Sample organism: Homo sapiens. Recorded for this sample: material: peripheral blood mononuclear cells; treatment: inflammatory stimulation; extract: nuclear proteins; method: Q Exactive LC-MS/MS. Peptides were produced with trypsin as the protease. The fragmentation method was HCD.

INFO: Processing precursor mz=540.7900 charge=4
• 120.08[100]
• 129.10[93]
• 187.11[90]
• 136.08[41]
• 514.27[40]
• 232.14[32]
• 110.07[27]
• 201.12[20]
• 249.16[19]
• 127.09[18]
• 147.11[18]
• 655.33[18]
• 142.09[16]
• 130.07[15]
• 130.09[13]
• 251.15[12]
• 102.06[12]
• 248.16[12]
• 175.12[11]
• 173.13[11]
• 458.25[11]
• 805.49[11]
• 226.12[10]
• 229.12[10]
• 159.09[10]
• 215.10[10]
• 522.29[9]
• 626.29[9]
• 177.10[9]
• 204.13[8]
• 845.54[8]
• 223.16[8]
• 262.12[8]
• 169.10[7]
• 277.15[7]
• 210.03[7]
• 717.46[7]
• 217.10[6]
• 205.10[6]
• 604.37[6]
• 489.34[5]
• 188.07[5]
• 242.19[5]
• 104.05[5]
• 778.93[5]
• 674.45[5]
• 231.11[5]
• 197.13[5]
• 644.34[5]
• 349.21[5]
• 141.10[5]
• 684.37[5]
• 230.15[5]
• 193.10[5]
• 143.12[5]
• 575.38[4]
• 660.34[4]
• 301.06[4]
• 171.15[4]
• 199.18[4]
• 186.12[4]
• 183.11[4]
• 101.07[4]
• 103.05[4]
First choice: DVFNKGYGFGMVKIDLKTK
Confidence: high
Modified residues: none | Molecular formula: C100H158N24O27S | Calculated monoisotopic mass: 2159.1449 Da | Precursor mass error: -6.5 ppm | Taxon: Homo sapiens | Precursor neutral mass: 2159.131 Da | Residues the ladder does not order: D1-V2, F3-K5, G6-V12, L16-K17
Ions assigned: 120.08 is immonium F; 129.10 is y1-18; 187.11 is a2; 136.08 is immonium Y; 147.11 is y1; 130.09 is y1-17; 248.16 is y2; 215.10 is b2; 845.54 is y7; 262.12 is int GFG; 717.46 is y6; 604.37 is y5; 489.34 is y4; 104.05 is immonium M; 778.93 is y14^2+; 230.15 is y2-18